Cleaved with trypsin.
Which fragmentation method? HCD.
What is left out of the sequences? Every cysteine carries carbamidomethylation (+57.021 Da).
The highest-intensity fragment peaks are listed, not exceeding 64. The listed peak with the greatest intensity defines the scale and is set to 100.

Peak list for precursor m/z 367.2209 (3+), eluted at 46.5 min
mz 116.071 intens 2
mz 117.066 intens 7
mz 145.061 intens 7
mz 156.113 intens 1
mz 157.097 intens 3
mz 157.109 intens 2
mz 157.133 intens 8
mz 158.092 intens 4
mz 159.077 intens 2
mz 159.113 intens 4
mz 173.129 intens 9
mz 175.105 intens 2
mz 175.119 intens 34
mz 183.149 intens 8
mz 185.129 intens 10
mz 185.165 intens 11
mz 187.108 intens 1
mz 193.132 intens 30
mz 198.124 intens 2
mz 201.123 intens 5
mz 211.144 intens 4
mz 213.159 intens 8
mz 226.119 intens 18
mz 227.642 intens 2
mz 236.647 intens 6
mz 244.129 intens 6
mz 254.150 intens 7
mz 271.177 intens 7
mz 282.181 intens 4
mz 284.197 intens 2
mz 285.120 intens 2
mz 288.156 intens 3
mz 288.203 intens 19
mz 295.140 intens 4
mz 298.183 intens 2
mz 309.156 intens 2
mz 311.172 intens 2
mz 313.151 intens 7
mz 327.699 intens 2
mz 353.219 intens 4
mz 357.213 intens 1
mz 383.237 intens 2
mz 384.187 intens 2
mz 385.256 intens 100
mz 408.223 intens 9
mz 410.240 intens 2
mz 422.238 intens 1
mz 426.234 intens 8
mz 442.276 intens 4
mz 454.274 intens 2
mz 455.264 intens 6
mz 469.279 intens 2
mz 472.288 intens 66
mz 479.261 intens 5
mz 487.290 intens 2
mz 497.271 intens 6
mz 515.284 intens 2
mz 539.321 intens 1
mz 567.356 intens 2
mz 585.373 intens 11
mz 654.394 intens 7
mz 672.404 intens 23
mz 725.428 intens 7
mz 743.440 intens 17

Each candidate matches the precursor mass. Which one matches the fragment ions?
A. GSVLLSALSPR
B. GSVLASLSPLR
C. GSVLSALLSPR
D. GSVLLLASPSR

B, sequence GSVLASLSPLR.

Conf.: confident, 99%
Identified fragments:
117.07	a2+
145.06	b2+
157.11	y1-H2O+
157.13	int. LA-CO
158.09	y1-NH3+
159.08	int. AS
159.11	int. SV-CO
173.13	int. SL-CO
175.12	y1+
183.15	int. PL-CO
185.13	int. LA
185.17	int. VL-CO
187.11	int. SV
193.13	y3++
201.12	int. SL
211.14	int. PL
213.16	int. VL
226.12	b3-H2O+
227.64	y4-H2O++
236.65	y4++
244.13	b3+
271.18	y2-NH3+
284.20	int. VLA
288.16	int. SLS
288.20	y2+
327.70	y6-H2O++
357.21	b4+
385.26	y3+
410.24	b5-H2O+
454.27	y4-H2O+
455.26	y4-NH3+
472.29	y4+
487.29	a6+
497.27	b6-H2O+
515.28	b6+
567.36	y5-H2O+
585.37	y5+
654.39	y6-H2O+
672.40	y6+
725.43	y7-H2O+
743.44	y7+